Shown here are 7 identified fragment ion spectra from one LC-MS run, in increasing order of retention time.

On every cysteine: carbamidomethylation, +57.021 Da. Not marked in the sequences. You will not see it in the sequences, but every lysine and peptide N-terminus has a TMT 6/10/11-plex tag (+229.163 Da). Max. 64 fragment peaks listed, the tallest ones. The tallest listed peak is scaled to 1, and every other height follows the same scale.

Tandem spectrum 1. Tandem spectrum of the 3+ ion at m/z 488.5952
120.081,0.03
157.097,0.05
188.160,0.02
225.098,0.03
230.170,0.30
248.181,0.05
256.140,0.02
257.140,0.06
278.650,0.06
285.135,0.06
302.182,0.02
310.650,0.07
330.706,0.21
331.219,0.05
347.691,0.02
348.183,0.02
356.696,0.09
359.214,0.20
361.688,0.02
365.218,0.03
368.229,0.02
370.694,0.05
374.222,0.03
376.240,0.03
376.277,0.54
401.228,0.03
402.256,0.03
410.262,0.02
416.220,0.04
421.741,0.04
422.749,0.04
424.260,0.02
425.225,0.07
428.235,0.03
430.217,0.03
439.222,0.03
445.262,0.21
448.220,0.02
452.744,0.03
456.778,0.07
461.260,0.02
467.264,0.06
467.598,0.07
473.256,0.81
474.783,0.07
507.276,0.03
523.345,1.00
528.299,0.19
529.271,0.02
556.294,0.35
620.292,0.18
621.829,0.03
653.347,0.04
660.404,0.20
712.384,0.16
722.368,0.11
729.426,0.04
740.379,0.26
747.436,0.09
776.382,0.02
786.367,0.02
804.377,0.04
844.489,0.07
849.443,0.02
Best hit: ENM[Oxidation]PSHFK [0.99]
PTMs: oxidation on M3
Mass error: -0.4 ppm
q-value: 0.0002
Peak assignments: 120.08 (Imm-F), 225.10 (internal SH), 230.17 (whole tag), 257.14 (internal HF-CO), 285.14 (internal HF), 330.71 (y(3)++), 331.22 (a(1)), 359.21 (b(1)), 365.22 (y(4)-H2O++), 374.22 (y(4)++), 376.28 (y(1)), 422.75 (y(5)++), 445.26 (a(2)), 467.26 (p-CH4SO+++), 467.60 (p-CH4SO+++ 13C), 473.26 (b(2)), 523.35 (y(2)), 556.29 (b(3)-CH4SO), 620.29 (b(3)), 653.35 (b(4)-CH4SO), 660.40 (y(3)), 729.43 (y(4)-H2O), 740.38 (b(5)-CH4SO), 747.44 (y(4)), 776.38 (a(5)), 786.37 (b(5)-H2O), 804.38 (b(5)), 844.49 (y(5))

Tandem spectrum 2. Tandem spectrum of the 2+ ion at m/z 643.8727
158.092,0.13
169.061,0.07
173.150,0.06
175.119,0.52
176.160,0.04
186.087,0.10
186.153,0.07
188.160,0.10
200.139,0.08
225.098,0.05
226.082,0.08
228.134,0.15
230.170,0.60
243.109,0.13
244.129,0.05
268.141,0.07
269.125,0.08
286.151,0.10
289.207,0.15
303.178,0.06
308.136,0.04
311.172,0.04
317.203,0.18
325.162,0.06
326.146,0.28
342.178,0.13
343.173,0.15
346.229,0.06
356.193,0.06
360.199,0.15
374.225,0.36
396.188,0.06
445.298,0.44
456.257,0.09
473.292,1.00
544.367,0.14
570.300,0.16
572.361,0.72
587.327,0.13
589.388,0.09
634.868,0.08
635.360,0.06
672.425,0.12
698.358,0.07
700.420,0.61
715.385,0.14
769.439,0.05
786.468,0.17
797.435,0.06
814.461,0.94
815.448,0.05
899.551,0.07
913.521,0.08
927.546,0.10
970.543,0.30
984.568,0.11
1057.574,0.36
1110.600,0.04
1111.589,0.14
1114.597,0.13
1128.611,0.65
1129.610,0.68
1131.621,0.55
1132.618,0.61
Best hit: SGVVQNIGQR [0.99]
PTMs: only the fixed ones
Mass error: +0.2 ppm
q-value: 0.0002
Protein's organism: Rattus norvegicus
Peak assignments: 158.09 (y(1)-NH3), 175.12 (y(1)), 186.09 (internal GQ), 200.14 (internal VQ-CO), 228.13 (internal VQ), 230.17 (whole tag), 243.11 (internal QN), 286.15 (y(2)-NH3), 289.21 (a(1)), 303.18 (y(2)), 317.20 (b(1)), 342.18 (internal VQN), 343.17 (y(3)-NH3), 346.23 (a(2)), 356.19 (internal QNI), 360.20 (y(3)), 374.23 (b(2)), 445.30 (a(3)), 456.26 (y(4)-NH3), 473.29 (b(3)), 544.37 (a(4)), 570.30 (y(5)-NH3), 572.36 (b(4)), 587.33 (y(5)), 634.87 (p-H2O++), 635.36 (p-NH3++), 672.43 (a(5)), 698.36 (y(6)-NH3), 700.42 (b(5)), 715.39 (y(6)), 786.47 (a(6)), 797.44 (b(6)-NH3), 814.46 (b(6)), 899.55 (a(7)), 913.52 (y(8)), 927.55 (b(7)), 970.54 (y(9)), 984.57 (b(8))

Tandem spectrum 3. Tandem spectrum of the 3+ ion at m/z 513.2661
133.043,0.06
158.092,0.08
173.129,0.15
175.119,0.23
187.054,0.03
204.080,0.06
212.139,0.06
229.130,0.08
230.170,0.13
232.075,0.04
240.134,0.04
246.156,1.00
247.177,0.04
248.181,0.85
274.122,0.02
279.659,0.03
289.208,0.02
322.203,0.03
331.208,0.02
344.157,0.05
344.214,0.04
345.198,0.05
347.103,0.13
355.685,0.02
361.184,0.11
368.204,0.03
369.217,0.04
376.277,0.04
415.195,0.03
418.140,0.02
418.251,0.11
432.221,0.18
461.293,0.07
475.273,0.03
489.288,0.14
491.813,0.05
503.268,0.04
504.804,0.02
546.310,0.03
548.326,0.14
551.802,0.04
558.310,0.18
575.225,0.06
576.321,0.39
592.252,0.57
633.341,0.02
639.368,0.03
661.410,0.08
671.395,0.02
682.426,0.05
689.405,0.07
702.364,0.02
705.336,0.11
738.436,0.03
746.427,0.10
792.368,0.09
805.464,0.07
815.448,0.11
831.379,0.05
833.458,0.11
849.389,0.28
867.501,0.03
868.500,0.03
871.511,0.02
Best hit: TSASIGSLCADAR [0.99]
PTMs: only the fixed ones
Mass error: -0.3 ppm
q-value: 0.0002
Peak assignments: 133.04 (Imm-C(cam)), 158.09 (y(1)-NH3), 175.12 (y(1)), 204.08 (internal CA-CO), 229.13 (y(2)-NH3), 230.17 (whole tag), 232.08 (internal CA), 246.16 (y(2)), 274.12 (internal LC), 344.16 (y(3)-NH3), 347.10 (internal CAD), 361.18 (y(3)), 415.20 (y(4)-NH3), 418.14 (internal CADA), 418.25 (b(2)), 432.22 (y(4)), 461.29 (a(3)), 489.29 (b(3)), 548.33 (a(4)), 558.31 (b(4)-H2O), 575.23 (y(5)-NH3), 576.32 (b(4)), 592.25 (y(5)), 661.41 (a(5)), 671.40 (b(5)-H2O), 689.41 (b(5)), 705.34 (y(6)), 746.43 (b(6)), 792.37 (y(7)), 805.46 (a(7)), 815.45 (b(7)-H2O), 831.38 (y(8)-H2O), 833.46 (b(7)), 849.39 (y(8))

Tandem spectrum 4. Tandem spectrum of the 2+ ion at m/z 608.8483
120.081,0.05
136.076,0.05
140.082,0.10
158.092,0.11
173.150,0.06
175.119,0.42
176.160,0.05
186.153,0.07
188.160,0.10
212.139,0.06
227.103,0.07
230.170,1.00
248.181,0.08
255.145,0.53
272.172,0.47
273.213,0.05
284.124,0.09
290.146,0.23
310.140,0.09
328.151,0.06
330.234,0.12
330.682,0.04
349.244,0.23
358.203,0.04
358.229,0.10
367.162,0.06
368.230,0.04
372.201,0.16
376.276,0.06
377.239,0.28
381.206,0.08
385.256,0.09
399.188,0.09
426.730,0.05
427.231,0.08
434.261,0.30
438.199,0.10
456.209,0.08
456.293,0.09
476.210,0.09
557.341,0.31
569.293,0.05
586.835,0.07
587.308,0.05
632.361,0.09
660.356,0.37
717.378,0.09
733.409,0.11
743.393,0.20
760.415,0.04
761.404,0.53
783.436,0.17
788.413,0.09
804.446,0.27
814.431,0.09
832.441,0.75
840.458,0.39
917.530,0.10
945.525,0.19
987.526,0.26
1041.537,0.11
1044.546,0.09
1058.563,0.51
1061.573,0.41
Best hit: FGPETAIPR [0.99]
PTMs: only the fixed ones
Mass error: +0.5 ppm
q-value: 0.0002
Protein's organism: Rattus norvegicus
Peak assignments: 120.08 (Imm-F), 158.09 (y(1)-NH3), 175.12 (y(1)), 227.10 (internal PE), 230.17 (whole tag), 255.15 (y(2)-NH3), 272.17 (y(2)), 284.12 (internal GPE), 310.14 (internal PET-H2O), 328.15 (internal PET), 349.24 (a(1)), 368.23 (y(3)-NH3), 377.24 (b(1)), 385.26 (y(3)), 399.19 (internal PETA), 434.26 (b(2)), 456.29 (y(4)), 557.34 (y(5)), 632.36 (a(4)), 660.36 (b(4)), 733.41 (a(5)), 743.39 (b(5)-H2O), 761.40 (b(5)), 783.44 (y(7)), 804.45 (a(6)), 814.43 (b(6)-H2O), 832.44 (b(6)), 840.46 (y(8)), 917.53 (a(7)), 945.53 (b(7))

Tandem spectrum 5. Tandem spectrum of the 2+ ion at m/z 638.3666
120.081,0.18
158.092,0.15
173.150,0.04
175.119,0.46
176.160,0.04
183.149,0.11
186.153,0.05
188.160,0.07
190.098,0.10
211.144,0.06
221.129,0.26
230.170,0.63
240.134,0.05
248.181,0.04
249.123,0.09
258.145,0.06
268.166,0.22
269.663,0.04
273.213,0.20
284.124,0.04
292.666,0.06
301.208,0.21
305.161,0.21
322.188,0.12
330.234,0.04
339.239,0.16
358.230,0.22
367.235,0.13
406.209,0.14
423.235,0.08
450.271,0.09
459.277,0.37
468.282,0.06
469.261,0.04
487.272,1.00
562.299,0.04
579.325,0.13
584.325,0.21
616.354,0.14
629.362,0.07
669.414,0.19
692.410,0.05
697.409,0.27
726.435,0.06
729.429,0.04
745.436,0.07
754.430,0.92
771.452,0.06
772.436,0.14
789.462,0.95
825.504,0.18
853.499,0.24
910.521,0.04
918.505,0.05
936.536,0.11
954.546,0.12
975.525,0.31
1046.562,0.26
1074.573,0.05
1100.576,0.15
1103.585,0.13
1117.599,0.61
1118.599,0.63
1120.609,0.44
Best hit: AGEPLGVTFR [0.99]
PTMs: only the fixed ones
Mass error: +0.1 ppm
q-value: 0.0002
Protein's organism: Rattus norvegicus
Peak assignments: 120.08 (Imm-F), 158.09 (y(1)-NH3), 175.12 (y(1)), 183.15 (internal PL-CO), 211.14 (internal PL), 221.13 (internal TF-CO), 230.17 (whole tag), 240.13 (internal GVT-H2O), 249.12 (internal TF), 258.15 (internal GVT), 268.17 (internal PLG), 273.21 (a(1)), 284.12 (internal GEP), 301.21 (b(1)), 305.16 (y(2)-NH3), 322.19 (y(2)), 330.23 (a(2)), 358.23 (b(2)), 367.24 (internal PLGV), 406.21 (y(3)-NH3), 423.24 (y(3)), 459.28 (a(3)), 468.28 (internal PLGVT), 469.26 (b(3)-H2O), 487.27 (b(3)), 562.30 (y(5)-NH3), 579.33 (y(5)), 584.33 (b(4)), 629.36 (p-H2O++), 669.41 (a(5)), 692.41 (y(6)), 697.41 (b(5)), 726.44 (a(6)), 754.43 (b(6)), 771.45 (y(7)-H2O), 772.44 (y(7)-NH3), 789.46 (y(7)), 825.50 (a(7)), 853.50 (b(7)), 918.51 (y(8)), 936.54 (b(8)-H2O), 954.55 (b(8)), 975.53 (y(9))

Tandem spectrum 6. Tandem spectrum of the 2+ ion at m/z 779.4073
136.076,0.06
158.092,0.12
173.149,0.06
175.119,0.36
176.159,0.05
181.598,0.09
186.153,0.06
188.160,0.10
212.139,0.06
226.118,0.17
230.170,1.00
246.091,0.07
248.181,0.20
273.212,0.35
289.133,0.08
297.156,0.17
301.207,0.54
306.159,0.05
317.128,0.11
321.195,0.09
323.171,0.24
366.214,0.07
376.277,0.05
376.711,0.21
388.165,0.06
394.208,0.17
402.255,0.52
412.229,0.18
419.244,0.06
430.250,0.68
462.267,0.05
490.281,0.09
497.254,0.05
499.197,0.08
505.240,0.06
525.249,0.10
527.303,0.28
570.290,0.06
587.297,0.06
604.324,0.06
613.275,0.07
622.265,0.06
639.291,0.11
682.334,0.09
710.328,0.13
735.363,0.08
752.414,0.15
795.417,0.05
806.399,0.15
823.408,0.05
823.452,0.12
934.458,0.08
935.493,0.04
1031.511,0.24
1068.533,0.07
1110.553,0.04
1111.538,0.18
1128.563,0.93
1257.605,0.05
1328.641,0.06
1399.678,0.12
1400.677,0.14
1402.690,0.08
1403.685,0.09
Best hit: AEPPQAMNALMR [0.99]
PTMs: only the fixed ones
Mass error: -0.4 ppm
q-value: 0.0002
Protein's organism: Rattus norvegicus
Peak assignments: 158.09 (y(1)-NH3), 175.12 (y(1)), 226.12 (internal PQ), 230.17 (whole tag), 246.09 (internal MN), 273.21 (a(1)), 289.13 (y(2)-NH3), 297.16 (internal PQA), 301.21 (b(1)), 306.16 (y(2)), 317.13 (internal AMN), 323.17 (internal PPQ), 388.17 (internal AMNA), 394.21 (internal PPQA), 402.26 (a(2)), 419.24 (y(3)), 430.25 (b(2)), 490.28 (y(4)), 525.25 (internal PPQAM), 527.30 (b(3)), 587.30 (y(5)-NH3), 604.32 (y(5)), 613.28 (internal PQAMNA), 639.29 (internal PPQAMN), 735.36 (y(6)), 752.41 (b(5)), 806.40 (y(7)), 823.45 (b(6)), 934.46 (y(8)), 1031.51 (y(9)), 1068.53 (b(8)), 1111.54 (y(10)-NH3), 1128.56 (y(10)), 1257.61 (y(11))

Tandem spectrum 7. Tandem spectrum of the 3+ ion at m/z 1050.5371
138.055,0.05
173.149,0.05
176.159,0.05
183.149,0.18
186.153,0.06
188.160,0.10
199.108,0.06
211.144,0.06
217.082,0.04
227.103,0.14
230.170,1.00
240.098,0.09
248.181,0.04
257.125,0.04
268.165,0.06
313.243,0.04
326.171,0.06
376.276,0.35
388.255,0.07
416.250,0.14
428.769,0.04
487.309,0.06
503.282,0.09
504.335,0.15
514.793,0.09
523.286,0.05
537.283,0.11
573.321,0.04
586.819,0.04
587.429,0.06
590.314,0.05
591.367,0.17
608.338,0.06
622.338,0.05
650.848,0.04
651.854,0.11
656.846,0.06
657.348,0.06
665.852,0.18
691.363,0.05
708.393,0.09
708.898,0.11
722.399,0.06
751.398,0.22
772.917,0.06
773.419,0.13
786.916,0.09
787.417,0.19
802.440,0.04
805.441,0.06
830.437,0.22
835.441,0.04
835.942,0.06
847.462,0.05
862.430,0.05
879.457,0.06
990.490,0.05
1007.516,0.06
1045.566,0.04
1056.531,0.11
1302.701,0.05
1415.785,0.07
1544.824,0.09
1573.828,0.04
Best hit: WSSTRPEVASIEPLGSSEQQCSQK [0.99]
PTMs: only the fixed ones
Mass error: +1.0 ppm
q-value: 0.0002
Protein's organism: Rattus norvegicus
Peak assignments: 183.15 (internal PL-CO), 199.11 (internal PE-CO), 211.14 (internal PL), 217.08 (internal SE), 227.10 (internal PE), 230.17 (whole tag), 257.13 (internal QQ), 268.17 (internal PLG), 326.17 (internal PEV), 376.28 (y(1)), 388.26 (a(1)), 416.25 (b(1)), 487.31 (y(2)-NH3), 503.28 (b(2)), 504.34 (y(2)), 537.28 (b(7)++), 586.82 (b(8)++), 590.31 (b(3)), 591.37 (y(3)), 622.34 (b(9)++), 656.85 (b(10)-H2O++), 657.35 (b(10)-H2O++ 13C), 665.85 (b(10)++), 691.36 (b(4)), 722.40 (b(11)++), 751.40 (y(4)), 786.92 (b(12)++), 830.44 (b(5)-NH3), 835.44 (b(13)++), 835.94 (b(13)++ 13C), 847.46 (b(5)), 862.43 (y(5)-NH3), 879.46 (y(5)), 990.49 (y(6)-NH3), 1007.52 (y(6)), 1056.53 (b(7)-NH3)

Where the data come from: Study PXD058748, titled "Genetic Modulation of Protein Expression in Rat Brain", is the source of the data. Taxon: Rattus norvegicus. Brain proteomes of two parental rat strains and 29 HXB/BXH recombinant inbred strains were profiled by TMT-based proteomics to map genetic regulation of protein expression. Runs are fractions of pooled TMT-labelled samples, so individual strains are mixed within each run. The sample: material: whole brain. The digest was prepared with trypsin. Mass spectrometer Orbitrap Fusion, fragmentation HCD.